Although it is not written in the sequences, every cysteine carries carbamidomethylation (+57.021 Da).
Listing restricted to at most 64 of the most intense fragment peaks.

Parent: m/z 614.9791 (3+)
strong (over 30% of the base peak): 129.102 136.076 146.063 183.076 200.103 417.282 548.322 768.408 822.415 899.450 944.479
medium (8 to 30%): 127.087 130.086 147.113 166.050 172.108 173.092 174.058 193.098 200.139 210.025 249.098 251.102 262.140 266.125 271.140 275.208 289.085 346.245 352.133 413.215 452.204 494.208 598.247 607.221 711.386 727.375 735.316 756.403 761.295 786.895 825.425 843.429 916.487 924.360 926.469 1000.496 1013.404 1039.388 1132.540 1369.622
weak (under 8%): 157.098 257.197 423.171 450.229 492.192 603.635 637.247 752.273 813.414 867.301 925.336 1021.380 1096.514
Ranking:
  AQALRDTSTMGYMAAKK	very high, 99%
Bond coverage: 12 of 16 | Organism: Trichoplusia ni
Ion assignments: 147.11 (y1 +K); 275.21 (y2 +K); 346.25 (y3 +A); 417.28 (y4 +A); 548.32 (y5 +M); 711.39 (y6 +Y); 768.41 (y7 +G); 899.45 (y8 +M); 450.23 (y8(2+)); 1000.50 (y9 +T); 786.90 (y14(2+)); 822.42 (y15(2+) +A); 200.10 (b2 +AQ); 271.14 (b3 +A); 756.40 (b7); 843.43 (b8 +S); 944.48 (b9 +T); 1132.54 (b11 +MG); 129.10 (y1-18); 130.09 (y1-17); 257.20 (y2-18); 813.41 (y15-18(2+)); 183.08 (b2-17); 825.43 (b8-18); 413.22 (b8-18(2+)); 926.47 (b9-18); 172.11 (a2); 916.49 (a9); 200.14 (int(AK)); 352.13 (int(MGY)); 423.17 (int(GYMA)); 136.08 (immonium Y)

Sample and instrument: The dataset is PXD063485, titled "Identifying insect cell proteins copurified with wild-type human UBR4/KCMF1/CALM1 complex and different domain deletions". Biological source: Trichoplusia ni. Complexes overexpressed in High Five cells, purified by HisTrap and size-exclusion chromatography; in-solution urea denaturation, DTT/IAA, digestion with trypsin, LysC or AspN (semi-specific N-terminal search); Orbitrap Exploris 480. Recorded for this sample: strain: High Five cells; material: purified recombinant human UBR4/KCMF1/CALM1 complex with copurified insect proteins; extract: HisTrap affinity and size-exclusion purification. The peptides result from digestion with trypsin. MS instrument: Orbitrap Exploris 480 | fragmentation: HCD.